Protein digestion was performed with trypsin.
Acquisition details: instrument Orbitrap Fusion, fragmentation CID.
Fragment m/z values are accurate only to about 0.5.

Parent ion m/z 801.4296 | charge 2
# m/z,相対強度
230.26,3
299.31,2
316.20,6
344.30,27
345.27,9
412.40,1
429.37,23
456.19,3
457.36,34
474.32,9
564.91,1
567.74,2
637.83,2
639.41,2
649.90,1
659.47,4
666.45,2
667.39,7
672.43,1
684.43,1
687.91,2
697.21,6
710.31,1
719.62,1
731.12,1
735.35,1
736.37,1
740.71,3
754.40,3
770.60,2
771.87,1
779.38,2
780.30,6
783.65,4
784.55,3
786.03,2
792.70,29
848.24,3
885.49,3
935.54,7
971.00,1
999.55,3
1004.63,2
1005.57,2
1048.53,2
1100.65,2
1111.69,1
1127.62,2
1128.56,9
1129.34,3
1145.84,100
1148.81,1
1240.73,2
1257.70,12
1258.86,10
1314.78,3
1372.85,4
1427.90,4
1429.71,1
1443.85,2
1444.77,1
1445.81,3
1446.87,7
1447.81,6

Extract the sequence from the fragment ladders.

Precursor (2+) at m/z 801.4296: neutral mass 1600.845 Da.

y series, C-terminal end first, starting from the mass of water plus a proton (19.018):
y? 474.32: +455.30 = an open gap
y? 935.54: +461.22 = an open gap
y? 1145.84: +210.30 = a mass that would fit L/I + P
What remains between the final y ion and the whole peptide (MH+)? 456.01 = a mass that would fit A + R, or L/I + N, or Q + V, after taking off the terminal +229.16

We read the b series from the N-terminus, starting from a proton (1.007):
b1 344.30: +343.29 = N with the terminal +229.16
b2 457.36: +113.06 = L/I
b4 667.39: +210.03 = a mass that would fit L/I + P
b5 754.40: +87.01 = S
b6 885.49: +131.09 = M
b7 999.55: +114.06 = N
b8 1128.56: +129.01 = E
b9 1257.70: +129.14 = E
b10 1314.78: +57.08 = G
b11 1427.90: +113.12 = L/I
Between the last b ion and the whole peptide (MH+ - H2O): 155.94 = R

Together the steps give (+229.16)-NL<gap 210.03>SMNEEGLR, with each open stretch written as its mass. Each L may be isoleucine.

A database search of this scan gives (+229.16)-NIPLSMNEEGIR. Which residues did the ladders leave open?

210.03 Da is PL, whose residues add up to 210.137.
Peptide mass: 1600.845 Da (calculated).

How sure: 0.99
Peaks accounted for:
y4 474.32
y8 935.54
y10 +PL 1145.84
b1 +(+229.16)-N 344.30
b2 +I 457.36
b4 +PL 667.39
b5 +S 754.40
b6 +M 885.49
b7 +N 999.55
b8 +E 1128.56
b9 +E 1257.70
b10 +G 1314.78
b11 +I 1427.90
y4-H2O 456.19
y10-H2O 1127.62
a1 316.20
a2 429.37
parent-H2O++ 792.70